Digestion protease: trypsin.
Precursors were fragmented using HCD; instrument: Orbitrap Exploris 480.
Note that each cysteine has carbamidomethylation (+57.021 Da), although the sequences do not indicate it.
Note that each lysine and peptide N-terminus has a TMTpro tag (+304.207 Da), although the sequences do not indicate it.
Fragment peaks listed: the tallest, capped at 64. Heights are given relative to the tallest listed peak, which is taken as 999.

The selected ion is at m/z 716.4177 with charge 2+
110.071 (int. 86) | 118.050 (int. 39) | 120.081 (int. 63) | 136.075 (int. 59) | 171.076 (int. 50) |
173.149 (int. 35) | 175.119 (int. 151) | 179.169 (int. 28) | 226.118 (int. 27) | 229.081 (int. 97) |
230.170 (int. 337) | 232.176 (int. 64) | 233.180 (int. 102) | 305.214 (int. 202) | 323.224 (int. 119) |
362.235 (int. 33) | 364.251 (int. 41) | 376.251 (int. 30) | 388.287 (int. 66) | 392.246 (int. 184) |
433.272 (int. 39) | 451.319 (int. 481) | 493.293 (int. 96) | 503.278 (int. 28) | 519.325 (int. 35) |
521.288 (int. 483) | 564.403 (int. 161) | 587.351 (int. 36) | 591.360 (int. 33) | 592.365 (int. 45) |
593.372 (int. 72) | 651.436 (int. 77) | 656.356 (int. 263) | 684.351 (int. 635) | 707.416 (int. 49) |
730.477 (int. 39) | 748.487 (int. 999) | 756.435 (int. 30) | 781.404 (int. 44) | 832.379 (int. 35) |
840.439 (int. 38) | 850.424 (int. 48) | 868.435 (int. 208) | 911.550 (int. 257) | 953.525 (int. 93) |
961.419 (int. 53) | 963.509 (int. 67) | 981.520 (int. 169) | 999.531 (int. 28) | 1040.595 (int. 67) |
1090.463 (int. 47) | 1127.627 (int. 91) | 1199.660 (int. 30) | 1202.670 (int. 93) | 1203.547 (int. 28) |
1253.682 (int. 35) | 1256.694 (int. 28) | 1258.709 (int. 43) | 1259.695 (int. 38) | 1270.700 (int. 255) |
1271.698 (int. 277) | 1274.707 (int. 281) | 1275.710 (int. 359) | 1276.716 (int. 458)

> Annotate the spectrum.
451.319 [y(1) +K], 564.403 [y(2) +I], 651.436 [y(3) +S], 748.487 [y(4) +P], 911.550 [y(5) +Y], 1040.595 [y(6) +E], 392.246 [b(1) +S], 521.288 [b(2) +E], 684.351 [b(3) +Y], 781.404 [b(4) +P], 868.435 [b(5) +S], 981.520 [b(6) +I], 730.477 [y(4)-H2O], 503.278 [b(2)-H2O], 850.424 [b(5)-H2O], 963.509 [b(6)-H2O], 364.251 [a(1)], 493.293 [a(2)], 656.356 [a(3)], 840.439 [a(5)], 953.525 [a(6)], 707.416 [prec-H2O²⁺], 136.075 [immonium Y], 305.214 [whole tag]

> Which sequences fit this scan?
SEYPSIK
Chance of being right: 0.99